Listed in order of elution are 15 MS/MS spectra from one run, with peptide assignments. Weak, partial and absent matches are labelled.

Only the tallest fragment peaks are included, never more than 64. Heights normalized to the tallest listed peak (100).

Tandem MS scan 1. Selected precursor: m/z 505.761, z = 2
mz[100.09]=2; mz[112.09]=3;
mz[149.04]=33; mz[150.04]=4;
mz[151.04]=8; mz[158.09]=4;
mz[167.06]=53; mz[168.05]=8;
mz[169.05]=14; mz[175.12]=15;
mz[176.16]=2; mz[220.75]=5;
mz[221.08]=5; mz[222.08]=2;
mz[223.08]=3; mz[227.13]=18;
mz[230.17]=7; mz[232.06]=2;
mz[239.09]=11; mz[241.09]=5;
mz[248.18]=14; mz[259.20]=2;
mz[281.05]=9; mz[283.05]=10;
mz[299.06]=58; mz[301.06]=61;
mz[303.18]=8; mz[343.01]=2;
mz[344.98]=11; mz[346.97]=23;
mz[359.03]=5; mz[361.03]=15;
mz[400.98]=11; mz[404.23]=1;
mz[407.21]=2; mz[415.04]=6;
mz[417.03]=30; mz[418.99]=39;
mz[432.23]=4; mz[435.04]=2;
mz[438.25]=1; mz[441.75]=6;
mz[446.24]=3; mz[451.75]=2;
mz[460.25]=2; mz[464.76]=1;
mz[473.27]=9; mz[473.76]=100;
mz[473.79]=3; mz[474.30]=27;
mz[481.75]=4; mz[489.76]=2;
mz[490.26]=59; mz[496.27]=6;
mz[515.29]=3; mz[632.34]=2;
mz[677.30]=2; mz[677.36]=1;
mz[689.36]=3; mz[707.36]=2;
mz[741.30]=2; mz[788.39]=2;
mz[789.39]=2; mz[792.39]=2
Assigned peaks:
175.12	y1
432.23	b2
632.34	b4
689.36	b5
158.09	y1-NH3
515.29	y5-CH4SO
677.30	y6-NH3
404.23	a2
473.76	precursor-CH4SO^2+
112.09	imm R-NH3
230.17	cleaved tag
Best candidate: (tmt)-SDVTGM(ox)R
Probability: 0.90
Close rivals: none
Calculated mass: 1009.5065 Da; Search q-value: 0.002

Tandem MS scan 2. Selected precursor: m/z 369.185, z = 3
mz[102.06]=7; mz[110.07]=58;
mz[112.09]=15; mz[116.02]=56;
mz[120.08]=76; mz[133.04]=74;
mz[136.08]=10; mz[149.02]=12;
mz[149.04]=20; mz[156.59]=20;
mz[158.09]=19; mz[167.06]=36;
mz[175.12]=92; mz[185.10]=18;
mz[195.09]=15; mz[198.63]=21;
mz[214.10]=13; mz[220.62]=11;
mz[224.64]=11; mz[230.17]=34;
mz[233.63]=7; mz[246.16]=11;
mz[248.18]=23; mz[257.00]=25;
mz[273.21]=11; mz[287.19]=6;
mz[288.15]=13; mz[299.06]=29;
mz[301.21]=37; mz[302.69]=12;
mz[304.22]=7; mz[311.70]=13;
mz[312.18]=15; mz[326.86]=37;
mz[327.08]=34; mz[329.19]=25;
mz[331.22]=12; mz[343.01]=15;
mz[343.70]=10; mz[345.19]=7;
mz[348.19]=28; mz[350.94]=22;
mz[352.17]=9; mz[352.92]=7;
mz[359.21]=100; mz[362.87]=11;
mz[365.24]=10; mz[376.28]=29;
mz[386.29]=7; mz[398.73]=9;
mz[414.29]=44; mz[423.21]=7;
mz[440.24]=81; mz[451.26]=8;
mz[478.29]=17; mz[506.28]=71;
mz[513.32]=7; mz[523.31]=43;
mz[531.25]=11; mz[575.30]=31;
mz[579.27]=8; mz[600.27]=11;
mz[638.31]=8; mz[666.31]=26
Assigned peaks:
175.12	y1
312.18	y2
156.59	y2^2+
185.10	y3^2+
440.24	y4
220.62	y4^2+
600.27	y5
359.21	b1
506.28	b2
666.31	b3
158.09	y1-NH3
352.17	y3-NH3
423.21	y4-NH3
331.22	a1
478.29	a2
638.31	a3
195.09	internal GH
102.06	imm E
110.07	imm H
112.09	imm R-NH3
120.08	imm F
133.04	imm C(cam)
230.17	cleaved tag
Best candidate: (tmt)-EFC(cam)AGHR
Probability: 0.99
Close rivals: none
Calculated mass: 1104.5338 Da; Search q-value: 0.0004

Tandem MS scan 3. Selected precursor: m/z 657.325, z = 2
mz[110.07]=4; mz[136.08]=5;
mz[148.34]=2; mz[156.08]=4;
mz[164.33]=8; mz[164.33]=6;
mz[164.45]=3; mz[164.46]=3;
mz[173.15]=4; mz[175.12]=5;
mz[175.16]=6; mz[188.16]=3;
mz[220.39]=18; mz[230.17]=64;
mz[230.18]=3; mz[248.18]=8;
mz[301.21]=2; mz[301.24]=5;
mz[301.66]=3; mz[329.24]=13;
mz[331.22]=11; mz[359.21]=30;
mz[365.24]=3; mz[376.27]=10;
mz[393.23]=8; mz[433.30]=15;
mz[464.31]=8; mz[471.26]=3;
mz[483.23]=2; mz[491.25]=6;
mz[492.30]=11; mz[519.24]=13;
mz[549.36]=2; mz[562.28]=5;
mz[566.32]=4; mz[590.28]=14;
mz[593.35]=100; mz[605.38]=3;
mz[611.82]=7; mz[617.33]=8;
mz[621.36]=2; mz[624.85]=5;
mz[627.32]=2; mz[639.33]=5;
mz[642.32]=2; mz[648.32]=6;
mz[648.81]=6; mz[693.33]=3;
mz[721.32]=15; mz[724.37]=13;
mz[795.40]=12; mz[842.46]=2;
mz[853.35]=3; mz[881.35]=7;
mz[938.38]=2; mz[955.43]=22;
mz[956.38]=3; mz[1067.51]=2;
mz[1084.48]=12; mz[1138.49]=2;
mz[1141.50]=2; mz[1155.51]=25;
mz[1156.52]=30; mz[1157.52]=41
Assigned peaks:
376.27	y1
433.30	y2
724.37	y4
795.40	y5
955.43	y6
359.21	b1
519.24	b2
590.28	b3
721.32	b4
881.35	b5
938.38	b6
331.22	a1
491.25	a2
562.28	a3
693.33	a4
853.35	a5
648.32	precursor-H2O^2+
648.81	precursor-NH3^2+
230.17	cleaved tag
Best candidate: (tmt)-EC(cam)AMC(cam)GK(tmt)
Probability: 0.99
Close rivals: none
Calculated mass: 1312.6343 Da; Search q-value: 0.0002

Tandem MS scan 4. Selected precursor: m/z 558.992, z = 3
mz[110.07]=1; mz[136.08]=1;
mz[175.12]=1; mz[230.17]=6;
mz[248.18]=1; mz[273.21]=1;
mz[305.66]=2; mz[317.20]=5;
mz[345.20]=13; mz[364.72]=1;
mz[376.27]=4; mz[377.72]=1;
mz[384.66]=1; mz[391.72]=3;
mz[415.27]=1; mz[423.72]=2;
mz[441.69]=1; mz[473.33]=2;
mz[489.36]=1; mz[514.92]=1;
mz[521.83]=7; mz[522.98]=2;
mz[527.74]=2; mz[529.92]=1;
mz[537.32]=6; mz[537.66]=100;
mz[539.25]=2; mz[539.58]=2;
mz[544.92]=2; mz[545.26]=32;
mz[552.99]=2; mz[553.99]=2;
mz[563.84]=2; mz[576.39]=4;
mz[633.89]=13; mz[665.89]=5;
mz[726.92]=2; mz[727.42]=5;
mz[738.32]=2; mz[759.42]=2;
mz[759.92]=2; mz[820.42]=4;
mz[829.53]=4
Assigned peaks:
376.27	y1
489.36	y2
576.39	y3
829.53	y6
415.27	y6^2+
665.89	y10^2+
345.20	b1
423.72	b5^2+
633.89	y10-CH4SO^2+
317.20	a1
537.66	precursor-CH4SO^3+
552.99	precursor-H2O^3+
230.17	cleaved tag
Best candidate: (tmt)-DPTM(ox)RPGVSIK(tmt)
Probability: 0.99
Close rivals: none
Calculated mass: 1673.9540 Da; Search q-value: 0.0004

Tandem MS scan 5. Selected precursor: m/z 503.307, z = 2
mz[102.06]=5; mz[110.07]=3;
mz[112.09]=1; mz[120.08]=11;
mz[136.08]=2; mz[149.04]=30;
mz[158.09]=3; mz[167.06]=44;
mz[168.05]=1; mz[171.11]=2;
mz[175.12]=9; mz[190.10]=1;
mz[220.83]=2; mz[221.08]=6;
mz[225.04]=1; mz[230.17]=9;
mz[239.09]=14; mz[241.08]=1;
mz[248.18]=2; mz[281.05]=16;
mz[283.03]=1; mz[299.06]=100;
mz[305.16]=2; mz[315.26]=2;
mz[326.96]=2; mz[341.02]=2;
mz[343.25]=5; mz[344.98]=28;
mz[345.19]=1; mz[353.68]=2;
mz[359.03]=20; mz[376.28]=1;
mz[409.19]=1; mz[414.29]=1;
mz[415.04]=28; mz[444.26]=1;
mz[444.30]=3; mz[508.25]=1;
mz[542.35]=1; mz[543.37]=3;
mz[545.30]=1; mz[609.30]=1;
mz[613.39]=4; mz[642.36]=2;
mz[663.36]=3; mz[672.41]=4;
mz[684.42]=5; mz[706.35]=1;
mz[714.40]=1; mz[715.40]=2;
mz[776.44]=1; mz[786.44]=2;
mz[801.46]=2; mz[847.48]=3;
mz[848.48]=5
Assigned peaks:
175.12	y1
663.36	y7
343.25	b1
414.29	b2
542.35	b4
613.39	b5
684.42	b6
158.09	y1-NH3
305.16	y2-NH3
315.26	a1
112.09	imm R-NH3
120.08	imm F
230.17	cleaved tag
Best candidate: (tmt)-LAAGAAFR
Probability: 0.90
Close rivals: none
Calculated mass: 1004.5970 Da; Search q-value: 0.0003

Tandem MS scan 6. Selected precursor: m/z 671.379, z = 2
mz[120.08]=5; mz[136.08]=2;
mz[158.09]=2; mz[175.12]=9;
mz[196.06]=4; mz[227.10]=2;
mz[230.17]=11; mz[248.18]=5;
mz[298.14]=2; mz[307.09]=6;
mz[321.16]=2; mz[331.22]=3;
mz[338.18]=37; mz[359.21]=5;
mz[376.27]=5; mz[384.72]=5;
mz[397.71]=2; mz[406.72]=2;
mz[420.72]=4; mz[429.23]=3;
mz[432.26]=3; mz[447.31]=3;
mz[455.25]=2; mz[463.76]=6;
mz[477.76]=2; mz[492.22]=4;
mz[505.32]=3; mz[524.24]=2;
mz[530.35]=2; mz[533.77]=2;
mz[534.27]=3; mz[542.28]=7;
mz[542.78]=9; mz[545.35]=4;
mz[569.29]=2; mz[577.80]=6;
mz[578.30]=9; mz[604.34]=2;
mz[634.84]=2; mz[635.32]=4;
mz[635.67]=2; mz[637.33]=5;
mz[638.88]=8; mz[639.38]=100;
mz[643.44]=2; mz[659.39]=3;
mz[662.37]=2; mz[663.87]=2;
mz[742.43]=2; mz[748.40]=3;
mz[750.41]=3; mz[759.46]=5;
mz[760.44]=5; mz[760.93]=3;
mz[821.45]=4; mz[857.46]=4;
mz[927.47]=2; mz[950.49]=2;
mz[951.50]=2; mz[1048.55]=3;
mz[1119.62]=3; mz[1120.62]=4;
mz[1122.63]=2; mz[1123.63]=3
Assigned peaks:
376.27	y1
447.31	y2
359.21	b1
635.32	b3
748.40	b4
530.35	y3-CH4SO
643.44	y4-CH4SO
331.22	a1
639.38	precursor-CH4SO^2+
662.37	precursor-H2O^2+
120.08	imm F
230.17	cleaved tag
Best candidate: (tmt)-EFELM(ox)AK(tmt)
Probability: 0.90
Close rivals: none
Calculated mass: 1340.7416 Da; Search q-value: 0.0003

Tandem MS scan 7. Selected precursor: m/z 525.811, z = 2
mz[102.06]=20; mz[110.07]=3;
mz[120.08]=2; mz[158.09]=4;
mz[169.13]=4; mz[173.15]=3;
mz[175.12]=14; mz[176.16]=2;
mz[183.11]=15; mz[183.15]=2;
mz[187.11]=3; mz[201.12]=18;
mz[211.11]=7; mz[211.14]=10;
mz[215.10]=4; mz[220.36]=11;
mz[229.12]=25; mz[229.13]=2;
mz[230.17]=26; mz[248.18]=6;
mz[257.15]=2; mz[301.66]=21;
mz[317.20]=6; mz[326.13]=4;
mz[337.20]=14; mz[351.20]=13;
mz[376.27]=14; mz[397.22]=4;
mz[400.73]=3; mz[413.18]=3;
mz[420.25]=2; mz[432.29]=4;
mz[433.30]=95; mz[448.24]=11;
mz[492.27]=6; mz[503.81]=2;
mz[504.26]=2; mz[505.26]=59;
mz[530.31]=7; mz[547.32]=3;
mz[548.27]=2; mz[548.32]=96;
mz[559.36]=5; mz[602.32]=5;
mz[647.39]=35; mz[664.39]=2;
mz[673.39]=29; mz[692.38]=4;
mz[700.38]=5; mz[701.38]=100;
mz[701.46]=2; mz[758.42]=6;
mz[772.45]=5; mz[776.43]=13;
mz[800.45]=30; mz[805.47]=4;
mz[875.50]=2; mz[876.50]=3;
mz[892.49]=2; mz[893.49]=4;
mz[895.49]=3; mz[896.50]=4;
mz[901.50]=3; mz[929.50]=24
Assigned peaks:
175.12	y1
559.36	y5
492.27	b2
692.38	b4
805.47	b5
876.50	b6
158.09	y1-NH3
229.13	y2-NH3
664.39	a4
120.08	imm F
230.17	cleaved tag
Best candidate: (tmt)-FDTVLAR
Probability: 0.90
Close rivals: none
Calculated mass: 1049.6072 Da; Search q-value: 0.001

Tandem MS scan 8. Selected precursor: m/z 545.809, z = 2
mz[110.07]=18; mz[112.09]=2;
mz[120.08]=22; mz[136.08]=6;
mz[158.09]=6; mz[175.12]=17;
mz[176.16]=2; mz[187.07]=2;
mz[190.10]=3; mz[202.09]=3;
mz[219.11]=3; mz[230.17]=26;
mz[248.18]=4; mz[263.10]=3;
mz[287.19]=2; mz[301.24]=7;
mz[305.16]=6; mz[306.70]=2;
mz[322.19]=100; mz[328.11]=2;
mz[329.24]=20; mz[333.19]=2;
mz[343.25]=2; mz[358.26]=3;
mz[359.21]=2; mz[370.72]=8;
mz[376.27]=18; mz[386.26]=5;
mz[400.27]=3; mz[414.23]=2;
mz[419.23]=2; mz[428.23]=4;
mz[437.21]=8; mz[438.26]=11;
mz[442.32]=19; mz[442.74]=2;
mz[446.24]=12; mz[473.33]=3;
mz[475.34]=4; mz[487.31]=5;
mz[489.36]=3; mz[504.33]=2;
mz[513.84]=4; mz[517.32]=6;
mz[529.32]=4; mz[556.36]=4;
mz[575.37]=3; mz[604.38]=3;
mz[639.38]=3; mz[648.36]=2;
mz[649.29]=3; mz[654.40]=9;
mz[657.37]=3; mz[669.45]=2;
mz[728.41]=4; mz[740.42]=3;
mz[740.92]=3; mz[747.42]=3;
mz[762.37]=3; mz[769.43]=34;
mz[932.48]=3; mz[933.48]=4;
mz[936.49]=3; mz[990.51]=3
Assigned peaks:
175.12	y1
322.19	y2
437.21	y3
649.29	y5
762.37	y6
329.24	b1
442.32	b2
654.40	b4
769.43	b5
158.09	y1-NH3
305.16	y2-NH3
301.24	a1
263.10	internal DF
328.11	internal PDD
112.09	imm R-NH3
120.08	imm F
230.17	cleaved tag
Best candidate: (tmt)-VLPDDFR
Probability: 0.90
Close rivals: none
Calculated mass: 1089.6021 Da; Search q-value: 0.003

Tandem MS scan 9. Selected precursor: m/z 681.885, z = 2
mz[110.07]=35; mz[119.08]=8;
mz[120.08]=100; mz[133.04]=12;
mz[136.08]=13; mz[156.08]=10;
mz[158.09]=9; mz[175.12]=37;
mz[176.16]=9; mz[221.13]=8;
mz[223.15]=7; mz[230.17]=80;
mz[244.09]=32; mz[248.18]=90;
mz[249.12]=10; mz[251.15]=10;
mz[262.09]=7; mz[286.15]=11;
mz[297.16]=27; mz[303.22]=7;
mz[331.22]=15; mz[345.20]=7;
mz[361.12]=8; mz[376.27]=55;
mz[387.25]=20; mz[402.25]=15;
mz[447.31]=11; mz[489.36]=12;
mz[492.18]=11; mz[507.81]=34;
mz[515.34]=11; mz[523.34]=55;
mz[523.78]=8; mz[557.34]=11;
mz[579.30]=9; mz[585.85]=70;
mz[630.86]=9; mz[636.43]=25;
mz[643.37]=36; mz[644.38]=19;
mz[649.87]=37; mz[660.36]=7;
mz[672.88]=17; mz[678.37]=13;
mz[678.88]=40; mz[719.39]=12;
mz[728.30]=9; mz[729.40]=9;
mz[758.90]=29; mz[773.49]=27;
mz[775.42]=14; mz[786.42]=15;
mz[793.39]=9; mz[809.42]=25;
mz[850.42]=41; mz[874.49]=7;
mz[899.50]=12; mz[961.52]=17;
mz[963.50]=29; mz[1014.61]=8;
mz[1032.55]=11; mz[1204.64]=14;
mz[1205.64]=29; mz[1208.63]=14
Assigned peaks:
175.12	y1
719.39	y7
1032.55	y10
331.22	b1
402.25	b2
515.34	b3
644.38	b4
775.42	b5
874.49	b6
961.52	b7
158.09	y1-NH3
286.15	y3-NH3
303.22	a1
672.88	precursor-H2O^2+
230.17	cleaved tag
Best candidate: (tmt)-TALEMVSVGAR
Probability: 0.90
Close rivals: none
Calculated mass: 1361.7540 Da; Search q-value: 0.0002

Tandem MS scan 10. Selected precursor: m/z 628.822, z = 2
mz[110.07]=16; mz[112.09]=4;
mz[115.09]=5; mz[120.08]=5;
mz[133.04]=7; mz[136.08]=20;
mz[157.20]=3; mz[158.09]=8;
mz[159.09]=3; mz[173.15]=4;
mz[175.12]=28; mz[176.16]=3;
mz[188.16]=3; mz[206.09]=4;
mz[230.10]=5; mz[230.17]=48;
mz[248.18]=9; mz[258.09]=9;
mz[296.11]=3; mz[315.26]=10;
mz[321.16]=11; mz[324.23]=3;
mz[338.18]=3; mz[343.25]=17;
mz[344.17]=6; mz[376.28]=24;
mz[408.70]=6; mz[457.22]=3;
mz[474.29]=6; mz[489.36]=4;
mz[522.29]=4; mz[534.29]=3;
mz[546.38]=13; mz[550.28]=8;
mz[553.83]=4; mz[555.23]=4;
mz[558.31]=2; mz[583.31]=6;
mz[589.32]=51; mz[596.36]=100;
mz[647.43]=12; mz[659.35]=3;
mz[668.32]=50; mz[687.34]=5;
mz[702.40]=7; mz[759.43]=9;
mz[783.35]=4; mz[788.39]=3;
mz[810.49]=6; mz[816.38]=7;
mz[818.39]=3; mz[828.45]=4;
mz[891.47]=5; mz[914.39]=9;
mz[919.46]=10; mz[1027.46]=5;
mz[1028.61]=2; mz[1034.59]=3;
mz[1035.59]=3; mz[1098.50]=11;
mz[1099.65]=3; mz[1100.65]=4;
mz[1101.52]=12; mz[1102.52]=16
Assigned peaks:
175.12	y1
338.18	y2
555.23	y4
668.32	y5
783.35	y6
914.39	y7
343.25	b1
474.29	b2
589.32	b3
702.40	b4
759.43	b5
919.46	b6
158.09	y1-NH3
321.16	y2-NH3
315.26	a1
891.47	a6
112.09	imm R-NH3
133.04	imm C(cam)
136.08	imm Y
230.17	cleaved tag
Best candidate: (tmt)-LMDIGC(cam)YR
Probability: 0.99
Close rivals: none
Calculated mass: 1255.6256 Da; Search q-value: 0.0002

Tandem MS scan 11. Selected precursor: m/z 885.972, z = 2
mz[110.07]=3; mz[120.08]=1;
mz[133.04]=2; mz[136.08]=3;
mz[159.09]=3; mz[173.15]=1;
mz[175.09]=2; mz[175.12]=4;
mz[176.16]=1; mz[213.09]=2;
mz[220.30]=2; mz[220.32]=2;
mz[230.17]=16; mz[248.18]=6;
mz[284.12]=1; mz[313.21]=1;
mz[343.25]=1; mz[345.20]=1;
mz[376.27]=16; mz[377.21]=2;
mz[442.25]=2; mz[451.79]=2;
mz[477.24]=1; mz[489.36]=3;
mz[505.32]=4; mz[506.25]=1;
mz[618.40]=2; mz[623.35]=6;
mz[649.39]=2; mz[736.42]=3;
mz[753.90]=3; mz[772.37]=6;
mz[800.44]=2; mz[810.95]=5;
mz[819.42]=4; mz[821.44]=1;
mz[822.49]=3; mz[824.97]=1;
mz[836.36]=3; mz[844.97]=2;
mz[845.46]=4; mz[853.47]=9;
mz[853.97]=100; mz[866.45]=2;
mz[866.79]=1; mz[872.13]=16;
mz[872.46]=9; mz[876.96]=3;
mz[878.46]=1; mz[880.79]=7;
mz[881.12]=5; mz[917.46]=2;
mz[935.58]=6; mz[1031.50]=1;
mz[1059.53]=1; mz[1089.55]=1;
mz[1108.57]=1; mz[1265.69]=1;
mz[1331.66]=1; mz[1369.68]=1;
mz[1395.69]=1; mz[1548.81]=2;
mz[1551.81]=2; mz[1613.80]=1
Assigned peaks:
376.27	y1
505.32	y2
618.40	y3
822.49	y5
935.58	y6
1265.69	y9
377.21	b1
506.25	b2
836.36	b5
442.25	b2-CH4SO
772.37	b5-CH4SO
1089.55	b8-CH4SO
1331.66	b10-CH4SO
853.97	precursor-CH4SO^2+
876.96	precursor-H2O^2+
120.08	imm F
230.17	cleaved tag
Best candidate: (tmt)-M(ox)ETNDLGFIEK(tmt)
Probability: 0.90
Close rivals: none
Calculated mass: 1769.9275 Da; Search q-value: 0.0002

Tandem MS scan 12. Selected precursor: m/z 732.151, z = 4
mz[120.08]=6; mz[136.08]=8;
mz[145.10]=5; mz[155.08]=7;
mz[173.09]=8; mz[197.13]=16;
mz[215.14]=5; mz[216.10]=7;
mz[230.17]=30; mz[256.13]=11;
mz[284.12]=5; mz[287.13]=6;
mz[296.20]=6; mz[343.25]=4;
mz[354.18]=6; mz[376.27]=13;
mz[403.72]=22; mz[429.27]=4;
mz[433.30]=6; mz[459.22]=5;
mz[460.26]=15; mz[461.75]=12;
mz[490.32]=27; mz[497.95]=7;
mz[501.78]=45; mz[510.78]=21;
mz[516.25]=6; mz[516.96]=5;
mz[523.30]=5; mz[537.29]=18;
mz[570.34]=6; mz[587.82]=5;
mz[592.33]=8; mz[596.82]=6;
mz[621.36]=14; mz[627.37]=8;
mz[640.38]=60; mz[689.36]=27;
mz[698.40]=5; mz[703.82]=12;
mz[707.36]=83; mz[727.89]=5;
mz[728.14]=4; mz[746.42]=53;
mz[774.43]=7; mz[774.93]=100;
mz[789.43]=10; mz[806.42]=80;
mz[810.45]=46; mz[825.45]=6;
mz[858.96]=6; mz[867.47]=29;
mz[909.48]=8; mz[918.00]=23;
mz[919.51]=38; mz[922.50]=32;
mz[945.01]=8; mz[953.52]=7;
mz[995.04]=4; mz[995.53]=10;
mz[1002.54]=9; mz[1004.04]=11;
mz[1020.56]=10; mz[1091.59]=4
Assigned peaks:
376.27	y1
433.30	y2
490.32	y3
621.36	y4
825.45	y6
922.50	y7
461.75	y7^2+
640.38	y8^2+
746.42	y10^2+
497.95	y10^3+
774.93	y11^2+
516.96	y11^3+
810.45	y12^2+
867.47	y13^2+
918.00	y14^2+
953.52	y15^2+
1004.04	y16^2+
429.27	b3
592.33	b4
707.36	b5
806.42	b6
919.51	b7
1020.56	b8
1091.59	b9
1002.54	b16^2+
858.96	y13-NH3^2+
909.48	y14-NH3^2+
945.01	y15-NH3^2+
995.04	y16-H2O^2+
995.53	y16-NH3^2+
727.89	precursor-NH3^4+
145.10	internal TA-CO
155.08	internal GP
173.09	internal TA
197.13	internal LT-H2O
215.14	internal LT
216.10	internal TN
287.13	internal ATN
570.34	internal PDK(tmt)
627.37	internal GPDK(tmt)
120.08	imm F
136.08	imm Y
230.17	cleaved tag
728.14	precursor-NH3^4+ iso1
Best candidate: (tmt)-AAGYDVLTATNAGPDK(tmt)PGFMGGK(tmt)
Probability: 0.99
Close rivals: none
Calculated mass: 2924.5675 Da; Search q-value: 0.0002

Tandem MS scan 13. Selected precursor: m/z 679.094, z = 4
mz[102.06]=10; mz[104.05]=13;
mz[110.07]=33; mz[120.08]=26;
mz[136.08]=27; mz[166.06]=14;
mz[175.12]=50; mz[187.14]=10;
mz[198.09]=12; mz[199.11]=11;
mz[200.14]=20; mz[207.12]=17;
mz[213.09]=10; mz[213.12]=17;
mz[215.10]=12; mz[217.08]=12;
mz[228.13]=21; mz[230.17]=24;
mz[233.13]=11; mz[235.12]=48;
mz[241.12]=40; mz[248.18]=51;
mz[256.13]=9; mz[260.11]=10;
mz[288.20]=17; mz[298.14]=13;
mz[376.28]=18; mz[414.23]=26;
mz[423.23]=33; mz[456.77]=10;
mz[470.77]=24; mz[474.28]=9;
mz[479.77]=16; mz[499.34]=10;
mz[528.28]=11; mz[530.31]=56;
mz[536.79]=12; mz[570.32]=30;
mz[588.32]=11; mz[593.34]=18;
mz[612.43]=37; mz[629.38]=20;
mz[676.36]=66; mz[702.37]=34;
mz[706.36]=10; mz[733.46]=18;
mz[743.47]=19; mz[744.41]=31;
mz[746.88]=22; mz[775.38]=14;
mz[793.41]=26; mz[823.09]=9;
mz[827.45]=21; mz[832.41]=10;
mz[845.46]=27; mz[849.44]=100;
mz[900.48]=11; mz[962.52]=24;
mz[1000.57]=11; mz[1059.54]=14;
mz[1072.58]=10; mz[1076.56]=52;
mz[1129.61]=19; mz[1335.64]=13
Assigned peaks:
175.12	y1
746.88	y13^2+
706.36	b4
775.38	b5-H2O
102.06	imm E
110.07	imm H
120.08	imm F
136.08	imm Y
230.17	cleaved tag
Best candidate: (tmt)-FAEESPYPAPEAVLDHVWAEAR
Probability: 0.60
Close rivals: none

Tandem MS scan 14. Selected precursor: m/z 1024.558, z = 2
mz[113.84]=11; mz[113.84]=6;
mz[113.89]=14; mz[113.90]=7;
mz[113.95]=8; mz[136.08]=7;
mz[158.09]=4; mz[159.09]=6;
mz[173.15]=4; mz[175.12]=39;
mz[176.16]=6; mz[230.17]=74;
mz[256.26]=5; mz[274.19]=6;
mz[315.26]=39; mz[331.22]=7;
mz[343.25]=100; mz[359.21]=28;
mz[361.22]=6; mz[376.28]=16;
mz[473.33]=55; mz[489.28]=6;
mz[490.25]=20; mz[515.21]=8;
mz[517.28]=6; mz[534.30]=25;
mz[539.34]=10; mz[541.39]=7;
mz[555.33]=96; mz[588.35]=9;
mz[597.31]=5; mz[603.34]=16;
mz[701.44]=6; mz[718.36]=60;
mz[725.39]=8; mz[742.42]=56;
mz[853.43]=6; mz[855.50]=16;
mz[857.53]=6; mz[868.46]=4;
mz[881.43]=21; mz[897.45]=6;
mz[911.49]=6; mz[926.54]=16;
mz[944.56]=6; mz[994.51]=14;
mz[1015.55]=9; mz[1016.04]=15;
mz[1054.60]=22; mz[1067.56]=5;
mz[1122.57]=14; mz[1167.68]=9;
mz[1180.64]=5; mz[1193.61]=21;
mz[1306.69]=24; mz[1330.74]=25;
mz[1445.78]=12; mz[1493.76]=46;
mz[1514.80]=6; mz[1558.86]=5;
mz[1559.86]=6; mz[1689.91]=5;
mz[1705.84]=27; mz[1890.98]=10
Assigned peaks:
175.12	y1
274.19	y2
361.22	y3
489.28	y4
742.42	y7
855.50	y8
926.54	y9
1054.60	y10
1167.68	y11
1330.74	y12
1445.78	y13
1558.86	y14
1689.91	y15
359.21	b1
490.25	b2
603.34	b3
718.36	b4
881.43	b5
994.51	b6
1122.57	b7
1193.61	b8
1306.69	b9
158.09	y1-NH3
725.39	y7-NH3
331.22	a1
853.43	a5
1015.55	precursor-H2O^2+
1016.04	precursor-NH3^2+
136.08	imm Y
230.17	cleaved tag
1559.86	y14 iso1
Best candidate: (tmt)-EMLDYLQALPGVQSVR
Probability: 0.99
Close rivals: none
Calculated mass: 2047.0975 Da; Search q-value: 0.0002

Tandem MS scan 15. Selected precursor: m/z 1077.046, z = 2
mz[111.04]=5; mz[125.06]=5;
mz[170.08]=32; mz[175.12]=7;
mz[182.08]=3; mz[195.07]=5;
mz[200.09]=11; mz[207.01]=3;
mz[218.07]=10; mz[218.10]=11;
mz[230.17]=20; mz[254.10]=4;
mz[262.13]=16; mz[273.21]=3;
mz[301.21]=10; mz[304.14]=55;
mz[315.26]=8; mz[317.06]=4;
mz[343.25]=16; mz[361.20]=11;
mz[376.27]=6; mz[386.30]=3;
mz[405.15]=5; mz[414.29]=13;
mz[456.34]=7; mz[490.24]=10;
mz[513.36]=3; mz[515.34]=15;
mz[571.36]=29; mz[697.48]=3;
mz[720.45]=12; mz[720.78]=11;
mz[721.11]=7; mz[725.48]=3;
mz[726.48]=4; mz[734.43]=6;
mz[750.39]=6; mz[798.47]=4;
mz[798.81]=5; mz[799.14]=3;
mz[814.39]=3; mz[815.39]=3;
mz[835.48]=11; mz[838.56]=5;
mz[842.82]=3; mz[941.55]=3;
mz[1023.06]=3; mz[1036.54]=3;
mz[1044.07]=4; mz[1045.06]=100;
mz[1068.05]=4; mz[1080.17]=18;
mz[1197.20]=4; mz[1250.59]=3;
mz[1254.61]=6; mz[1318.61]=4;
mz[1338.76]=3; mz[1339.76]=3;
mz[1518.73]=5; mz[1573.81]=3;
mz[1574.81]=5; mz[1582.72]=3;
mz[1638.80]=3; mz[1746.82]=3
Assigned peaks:
175.12	y1
361.20	y2
490.24	y3
1318.61	y10
1582.72	y12
343.25	b1
456.34	b2
571.36	b3
734.43	b4
835.48	b5
1254.61	y10-CH4SO
1518.73	y12-CH4SO
1746.82	y14-CH4SO
315.26	a1
1068.05	precursor-H2O^2+
230.17	cleaved tag
Best candidate: (tmt)-ILDYTPINEIM(ox)DEWR
Probability: 0.99
Close rivals: none
Calculated mass: 2152.0713 Da; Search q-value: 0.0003
Further peaks fit a co-eluting peptide: (tmt)-AITPILPSAEDFPFTM(ox)R/2 at m/z 1076.07, with b2 414.29, b3 515.34, b5 725.48, y6 814.39, b6 838.56

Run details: The sample originates from Oceanidesulfovibrio marinus. The sample: run type: fraction series; strain: CS1; material: cells. Proteolysis was carried out with trypsin. Spectra were acquired by HCD fragmentation; the instrument was Q Exactive Plus.